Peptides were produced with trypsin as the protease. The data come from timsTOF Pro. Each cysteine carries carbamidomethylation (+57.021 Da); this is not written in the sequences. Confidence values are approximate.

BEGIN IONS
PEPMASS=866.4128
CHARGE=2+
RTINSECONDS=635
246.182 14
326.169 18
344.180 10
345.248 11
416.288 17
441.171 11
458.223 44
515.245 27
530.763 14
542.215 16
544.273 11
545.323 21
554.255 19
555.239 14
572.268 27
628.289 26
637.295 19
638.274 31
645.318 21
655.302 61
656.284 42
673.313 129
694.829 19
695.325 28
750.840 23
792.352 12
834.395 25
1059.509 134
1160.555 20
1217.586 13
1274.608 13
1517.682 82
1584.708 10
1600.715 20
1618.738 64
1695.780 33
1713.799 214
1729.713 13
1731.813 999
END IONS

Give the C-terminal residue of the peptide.
Lysine, written K.

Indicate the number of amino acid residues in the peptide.
16 residues long.

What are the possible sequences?
ITENGGTPQCEEAVVK
Estimated probability: 0.99

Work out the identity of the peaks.
246.182 -> y(2); 345.248 -> y(3); 416.288 -> y(4); 545.323 -> y(5); 834.395 -> y(7); 1059.509 -> y(9); 1160.555 -> y(10); 1217.586 -> y(11); 1274.608 -> y(12); 694.829 -> y(13)^2; 1517.682 -> y(14); 1618.738 -> y(15); 344.180 -> b(3); 458.223 -> b(4); 515.245 -> b(5); 572.268 -> b(6); 673.313 -> b(7); 750.840 -> y(14)-NH3^2; 1600.715 -> y(15)-H2O; 326.169 -> b(3)-H2O; 554.255 -> b(6)-H2O; 555.239 -> b(6)-NH3; 655.302 -> b(7)-H2O; 656.284 -> b(7)-NH3; 544.273 -> a(6); 645.318 -> a(7); 1731.813 -> precursor; 695.325 -> y(13)^2 isotope

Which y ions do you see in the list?
y2, y3, y4, y5, y7, y9, y10, y11, y12, y13, y14 and y15.